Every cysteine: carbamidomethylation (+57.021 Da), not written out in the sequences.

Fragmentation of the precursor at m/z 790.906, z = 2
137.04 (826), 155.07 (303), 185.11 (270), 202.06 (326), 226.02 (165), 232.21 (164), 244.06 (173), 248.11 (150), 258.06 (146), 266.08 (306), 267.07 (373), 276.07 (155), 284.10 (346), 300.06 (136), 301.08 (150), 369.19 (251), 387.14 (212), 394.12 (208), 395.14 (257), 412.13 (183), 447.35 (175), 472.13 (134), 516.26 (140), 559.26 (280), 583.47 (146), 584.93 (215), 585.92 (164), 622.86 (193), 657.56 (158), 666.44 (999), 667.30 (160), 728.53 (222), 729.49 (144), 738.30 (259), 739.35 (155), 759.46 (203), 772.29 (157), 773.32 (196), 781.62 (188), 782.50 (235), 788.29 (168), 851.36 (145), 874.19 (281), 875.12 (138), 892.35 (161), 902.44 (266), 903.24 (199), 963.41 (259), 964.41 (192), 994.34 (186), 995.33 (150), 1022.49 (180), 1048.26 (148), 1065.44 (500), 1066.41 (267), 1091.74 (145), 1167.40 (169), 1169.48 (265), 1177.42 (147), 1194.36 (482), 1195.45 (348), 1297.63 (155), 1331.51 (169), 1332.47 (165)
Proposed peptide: K[Label:13C(6)15N(2)]LHEYNTQFQEK[Label:13C(6)15N(2)] (firm, 99%)
PTMs: a heavy SILAC label on K1 and a heavy SILAC label on K12
Calculated monoisotopic mass: 1579.7966 Da
Source protein: Phosphatidylinositol 3-kinase regulatory subunit alpha (PIK3R1, P27986)
Location: 448-459
Taxon: Homo sapiens
Residues whose order the peaks leave open: K1-L2, T7-Q8
Peak identities: 137.04 y1-H2O, 155.07 y1, 232.21 b2-H2O, 266.08 y2-H2O, 267.07 y2-NH3, 284.10 y2, 369.19 b3-H2O, 387.14 b3, 394.12 y3-H2O, 395.14 y3-NH3 or y6^2, 412.13 y3, 516.26 b4, 559.26 y4, 666.44 y10^2, 788.29 y6, 902.44 y7, 1022.49 b8, 1065.44 y8, 1066.41 y8 isotope, 1169.48 b9, 1177.42 y9-NH3, 1194.36 y9, 1195.45 y9 isotope, 1297.63 b10, 1331.51 y10, 1332.47 y10 isotope

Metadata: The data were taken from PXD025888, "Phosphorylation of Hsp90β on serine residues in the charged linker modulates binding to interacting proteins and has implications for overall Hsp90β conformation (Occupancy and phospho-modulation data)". The sample was obtained from Homo sapiens. The peptides were measured on Orbitrap Fusion. Fragment m/z values are accurate only to about 0.5.